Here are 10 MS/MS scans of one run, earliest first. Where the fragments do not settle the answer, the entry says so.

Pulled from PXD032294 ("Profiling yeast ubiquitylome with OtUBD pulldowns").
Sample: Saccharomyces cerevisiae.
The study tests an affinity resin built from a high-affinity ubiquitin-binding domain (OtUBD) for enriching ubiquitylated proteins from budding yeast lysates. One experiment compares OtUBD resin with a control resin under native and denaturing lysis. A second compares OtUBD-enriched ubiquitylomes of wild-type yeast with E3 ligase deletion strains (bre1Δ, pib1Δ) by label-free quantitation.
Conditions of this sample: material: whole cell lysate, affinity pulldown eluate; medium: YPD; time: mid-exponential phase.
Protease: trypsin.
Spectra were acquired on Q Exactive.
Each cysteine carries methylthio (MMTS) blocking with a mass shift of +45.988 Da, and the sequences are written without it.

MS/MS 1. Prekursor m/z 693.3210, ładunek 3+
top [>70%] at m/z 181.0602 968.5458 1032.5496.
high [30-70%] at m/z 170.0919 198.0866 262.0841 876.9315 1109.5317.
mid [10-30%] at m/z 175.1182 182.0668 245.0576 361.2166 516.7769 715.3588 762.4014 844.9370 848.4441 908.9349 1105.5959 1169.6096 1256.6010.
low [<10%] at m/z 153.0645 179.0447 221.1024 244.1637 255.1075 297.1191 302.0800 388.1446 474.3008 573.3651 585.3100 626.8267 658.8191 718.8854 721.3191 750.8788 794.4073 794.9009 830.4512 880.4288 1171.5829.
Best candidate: NM[Oxidation]GGDSAIMHPSQM[Dioxidation]VISVR (prob. 0.50); alternatively NM[Oxidation]GGDSAIM[Dioxidation]HPSQMVISVR (prob. 0.35)
Ions assigned (top candidate):
* 175.1182 = y1
* 198.0866 = b2-CH4SO
* 245.0576 = b2-NH3
* 255.1075 = b3-CH4SO
* 262.0841 = b2
* 302.0800 = b3-NH3
* 361.2166 = y3
* 474.3008 = y4
* 573.3651 = y5
* 658.8191 = y11++
* 715.3588 = y12++
* 750.8788 = y13++
* 794.4073 = y14++
* 880.4288 = y16++
* 908.9349 = y17++

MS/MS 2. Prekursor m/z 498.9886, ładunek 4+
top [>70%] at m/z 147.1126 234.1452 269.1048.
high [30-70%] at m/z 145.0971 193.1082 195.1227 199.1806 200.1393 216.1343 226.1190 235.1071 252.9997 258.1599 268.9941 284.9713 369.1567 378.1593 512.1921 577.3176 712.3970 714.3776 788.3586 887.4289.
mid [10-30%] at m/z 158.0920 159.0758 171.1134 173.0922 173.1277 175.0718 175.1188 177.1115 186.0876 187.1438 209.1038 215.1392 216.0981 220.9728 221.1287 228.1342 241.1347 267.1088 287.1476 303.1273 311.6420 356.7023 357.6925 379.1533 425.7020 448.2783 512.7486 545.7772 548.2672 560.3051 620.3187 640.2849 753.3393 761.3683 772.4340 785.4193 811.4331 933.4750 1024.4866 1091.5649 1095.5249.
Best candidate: HMQDKDFSAFAHETISK via the M+1 peak (prob. 0.99)
Ions assigned:
* 147.1126 = y1
* 216.1343 = y2-H2O
* 234.1452 = y2
* 269.1048 = b2
* 311.6420 = b5-H2O++
* 357.6925 = y6++
* 369.1567 = b6-H2O++
* 378.1593 = b6++
* 379.1533 = b3-H2O
* 448.2783 = y4
* 512.1921 = b4
* 545.7772 = y10++
* 577.3176 = y5
* 640.2849 = b5
* 714.3776 = y6
* 785.4193 = y7

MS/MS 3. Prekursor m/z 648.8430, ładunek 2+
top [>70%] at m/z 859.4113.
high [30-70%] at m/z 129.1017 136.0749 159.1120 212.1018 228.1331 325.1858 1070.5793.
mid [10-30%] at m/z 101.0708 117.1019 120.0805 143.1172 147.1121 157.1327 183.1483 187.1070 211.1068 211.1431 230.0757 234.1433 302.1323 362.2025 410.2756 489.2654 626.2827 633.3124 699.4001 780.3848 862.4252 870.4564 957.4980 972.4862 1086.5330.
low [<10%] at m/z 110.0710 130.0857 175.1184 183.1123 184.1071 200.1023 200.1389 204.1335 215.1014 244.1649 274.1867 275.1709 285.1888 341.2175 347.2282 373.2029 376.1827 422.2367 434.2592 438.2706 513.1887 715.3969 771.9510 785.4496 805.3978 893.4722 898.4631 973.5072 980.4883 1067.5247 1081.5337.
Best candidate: LPNLPN[Deamidated]DANLSK (prob. 0.55); alternatively LPNLPNDAN[Deamidated]LSK (prob. 0.40)
Ions assigned (top candidate):
* 129.1017 = y1-H2O
* 130.0857 = y1-NH3
* 147.1121 = y1
* 183.1483 = a2
* 211.1431 = b2
* 234.1433 = y2
* 325.1858 = b3
* 347.2282 = y3
* 410.2756 = a4
* 422.2367 = int PNLP
* 438.2706 = b4
* 513.1887 = int PN[Deamidated]DAN
* 859.4113 = y8
* 972.4862 = y9
* 1086.5330 = y10

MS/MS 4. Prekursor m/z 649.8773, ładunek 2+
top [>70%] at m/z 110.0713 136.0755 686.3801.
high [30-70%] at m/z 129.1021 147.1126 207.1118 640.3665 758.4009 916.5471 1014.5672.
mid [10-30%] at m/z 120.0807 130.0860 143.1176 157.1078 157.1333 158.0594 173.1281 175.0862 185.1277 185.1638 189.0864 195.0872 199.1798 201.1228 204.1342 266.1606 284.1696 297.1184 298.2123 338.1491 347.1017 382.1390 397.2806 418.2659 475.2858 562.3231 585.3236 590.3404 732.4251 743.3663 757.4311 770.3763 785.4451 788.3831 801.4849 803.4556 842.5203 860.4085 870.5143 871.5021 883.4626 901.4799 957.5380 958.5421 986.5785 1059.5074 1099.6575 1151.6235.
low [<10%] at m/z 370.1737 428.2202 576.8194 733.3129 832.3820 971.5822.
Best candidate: RPSVIGFLSGHK via the M+1 peak (prob. 0.65)
Ions assigned:
* 110.0713 = imm. H
* 120.0807 = imm. F
* 129.1021 = y1-H2O
* 130.0860 = y1-NH3
* 147.1126 = y1
* 266.1606 = y2-H2O
* 284.1696 = y2
* 428.2202 = y4
* 640.3665 = prec-H2O++
* 757.4311 = b7
* 842.5203 = a8
* 870.5143 = b8
* 957.5380 = b9
* 958.5421 = b9 iso1
* 1014.5672 = b10
* 1151.6235 = b11

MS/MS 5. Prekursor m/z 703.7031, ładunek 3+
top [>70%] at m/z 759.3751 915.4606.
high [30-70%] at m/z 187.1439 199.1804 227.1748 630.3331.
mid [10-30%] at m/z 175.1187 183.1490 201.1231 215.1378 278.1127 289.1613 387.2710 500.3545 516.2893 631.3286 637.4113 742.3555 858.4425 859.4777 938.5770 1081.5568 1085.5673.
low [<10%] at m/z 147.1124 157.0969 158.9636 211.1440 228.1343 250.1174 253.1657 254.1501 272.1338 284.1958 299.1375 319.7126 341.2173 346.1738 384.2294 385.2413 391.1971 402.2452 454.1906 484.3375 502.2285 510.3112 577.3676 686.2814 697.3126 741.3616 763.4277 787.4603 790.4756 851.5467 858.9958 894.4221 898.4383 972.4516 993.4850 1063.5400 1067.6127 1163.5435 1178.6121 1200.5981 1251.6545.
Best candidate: IIGTPIGEQN[Deamidated]GLGVENNINR (prob. 0.98)
Ions assigned:
* 157.0969 = int GV
* 175.1187 = y1
* 183.1490 = int PI-CO
* 199.1804 = a2
* 211.1440 = int PI
* 227.1748 = b2
* 228.1343 = int NI
* 272.1338 = y2-NH3
* 284.1958 = b3
* 289.1613 = y2
* 385.2413 = b4
* 402.2452 = y3
* 516.2893 = y4
* 577.3676 = b6-H2O
* 630.3331 = y5
* 741.3616 = y6-H2O
* 742.3555 = y6-NH3
* 759.3751 = y6
* 763.4277 = b8-H2O
* 858.4425 = y7
* 898.4383 = y8-NH3
* 915.4606 = y8
* 1063.5400 = b11-H2O
* 1081.5568 = b11
* 1085.5673 = y10
* 1200.5981 = y11
* 1251.6545 = b13

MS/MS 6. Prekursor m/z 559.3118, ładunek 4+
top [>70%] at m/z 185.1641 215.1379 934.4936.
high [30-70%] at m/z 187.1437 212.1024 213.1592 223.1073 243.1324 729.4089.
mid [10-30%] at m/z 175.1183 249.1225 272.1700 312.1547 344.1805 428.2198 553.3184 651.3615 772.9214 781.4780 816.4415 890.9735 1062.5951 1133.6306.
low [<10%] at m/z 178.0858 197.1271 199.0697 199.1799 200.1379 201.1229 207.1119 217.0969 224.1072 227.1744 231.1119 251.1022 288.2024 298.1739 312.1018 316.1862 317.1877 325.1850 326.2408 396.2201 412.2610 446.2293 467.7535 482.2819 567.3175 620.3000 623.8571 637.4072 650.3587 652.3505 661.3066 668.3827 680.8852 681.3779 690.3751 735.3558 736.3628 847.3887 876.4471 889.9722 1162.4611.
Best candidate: VIIEFSSPNIAKPFHAGHLR via the M+1 peak (prob. 0.99)
Ions assigned:
* 175.1183 = y1
* 185.1641 = a2
* 199.1799 = int II-CO
* 200.1379 = int AK
* 212.1024 = int PN
* 213.1592 = b2
* 215.1379 = int IE-CO
* 227.1744 = int II
* 243.1324 = int IE
* 288.2024 = y2
* 325.1850 = int PNI
* 326.2408 = b3
* 396.2201 = int PNIA
* 467.7535 = y8++
* 482.2819 = y4
* 553.3184 = y5
* 567.3175 = y10++
* 623.8571 = y11++
* 650.3587 = b12++
* 680.8852 = y12++
* 690.3751 = y6
* 729.4089 = y13++
* 772.9214 = y14++
* 816.4415 = y15++
* 889.9722 = y16++
* 934.4936 = y8
* 1062.5951 = y9
* 1133.6306 = y10

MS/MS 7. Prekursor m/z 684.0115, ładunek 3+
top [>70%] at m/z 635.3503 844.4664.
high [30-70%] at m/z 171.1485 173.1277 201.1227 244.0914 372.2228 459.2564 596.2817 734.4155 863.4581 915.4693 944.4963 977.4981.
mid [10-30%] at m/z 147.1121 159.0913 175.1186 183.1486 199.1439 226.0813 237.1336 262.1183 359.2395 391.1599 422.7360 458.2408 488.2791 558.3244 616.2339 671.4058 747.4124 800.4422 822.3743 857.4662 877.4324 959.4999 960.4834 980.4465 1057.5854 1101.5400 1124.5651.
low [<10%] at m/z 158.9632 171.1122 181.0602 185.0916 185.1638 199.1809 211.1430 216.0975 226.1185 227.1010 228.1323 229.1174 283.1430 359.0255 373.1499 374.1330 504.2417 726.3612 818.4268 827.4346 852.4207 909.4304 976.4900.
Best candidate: FNELFSPIGEPTQEEALK via the M+1 peak (prob. 0.90)
Ions assigned:
* 147.1121 = y1
* 262.1183 = b2
* 373.1499 = b3-H2O
* 374.1330 = b3-NH3
* 391.1599 = b3
* 458.2408 = y8++
* 504.2417 = b4
* 818.4268 = y7
* 915.4693 = y8
* 1101.5400 = y10

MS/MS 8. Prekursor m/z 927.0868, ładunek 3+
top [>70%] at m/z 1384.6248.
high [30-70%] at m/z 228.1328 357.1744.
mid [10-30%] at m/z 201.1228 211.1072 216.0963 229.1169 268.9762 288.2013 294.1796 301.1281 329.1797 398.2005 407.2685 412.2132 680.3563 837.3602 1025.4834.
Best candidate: LNTTVENWFYNM[Oxidation]HSETDGSELFK via the M+1 peak (prob. 0.85)
Ions assigned:
* 201.1228 = int TV
* 211.1072 = b2-NH3
* 216.0963 = int NT
* 228.1328 = b2
* 229.1169 = int VE
* 294.1796 = y2
* 301.1281 = int NW
* 329.1797 = b3
* 398.2005 = y7++
* 407.2685 = y3
* 412.2132 = b4-H2O
* 680.3563 = y6
* 837.3602 = y14++
* 1025.4834 = y9

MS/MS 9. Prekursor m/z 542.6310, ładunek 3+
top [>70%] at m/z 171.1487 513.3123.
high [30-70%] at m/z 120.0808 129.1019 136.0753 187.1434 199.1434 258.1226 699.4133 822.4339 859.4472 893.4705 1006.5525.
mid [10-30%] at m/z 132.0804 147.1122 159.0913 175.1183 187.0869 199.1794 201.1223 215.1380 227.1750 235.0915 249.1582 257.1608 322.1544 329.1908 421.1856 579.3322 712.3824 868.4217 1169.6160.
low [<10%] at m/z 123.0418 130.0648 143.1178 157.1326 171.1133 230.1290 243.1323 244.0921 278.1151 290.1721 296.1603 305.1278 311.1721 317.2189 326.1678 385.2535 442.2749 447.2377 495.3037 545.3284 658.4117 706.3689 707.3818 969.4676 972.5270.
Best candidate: VVAWYLAGWHIGPR via the M+1 peak (prob. 0.99)
Ions assigned:
* 136.0753 = imm. Y
* 159.0913 = imm. W
* 171.1487 = a2
* 175.1183 = y1
* 199.1434 = b2
* 290.1721 = y5++
* 329.1908 = y3
* 421.1856 = int AWY
* 442.2749 = y4
* 447.2377 = y8++
* 579.3322 = y5
* 822.4339 = y7
* 893.4705 = y8
* 1006.5525 = y9
* 1169.6160 = y10

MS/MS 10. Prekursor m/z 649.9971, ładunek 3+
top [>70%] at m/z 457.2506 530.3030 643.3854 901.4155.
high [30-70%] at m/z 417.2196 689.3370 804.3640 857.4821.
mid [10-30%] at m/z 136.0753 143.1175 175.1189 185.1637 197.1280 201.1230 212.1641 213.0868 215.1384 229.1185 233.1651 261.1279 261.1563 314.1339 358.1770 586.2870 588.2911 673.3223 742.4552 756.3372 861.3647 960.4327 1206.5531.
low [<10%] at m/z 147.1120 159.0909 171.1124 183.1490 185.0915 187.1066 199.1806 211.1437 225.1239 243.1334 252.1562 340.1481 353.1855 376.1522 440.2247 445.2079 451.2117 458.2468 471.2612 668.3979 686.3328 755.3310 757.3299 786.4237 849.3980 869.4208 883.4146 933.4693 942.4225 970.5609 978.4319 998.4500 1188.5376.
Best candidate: FISPIM[Oxidation]LDIPDTMPNAR via the M+1 peak (prob. 0.99)
Ions assigned:
* 175.1189 = y1
* 233.1651 = a2
* 261.1563 = b2
* 314.1339 = int PDT
* 358.1770 = int PIM[Oxidation]
* 376.1522 = int M[Oxidation]LD
* 440.2247 = y4-NH3
* 445.2079 = int SPIM[Oxidation]
* 451.2117 = y8++
* 457.2506 = y4
* 471.2612 = int PIM[Oxidation]L
* 586.2870 = int PIM[Oxidation]LD
* 588.2911 = y5
* 689.3370 = y6
* 804.3640 = y7
* 901.4155 = y8
* 933.4693 = b8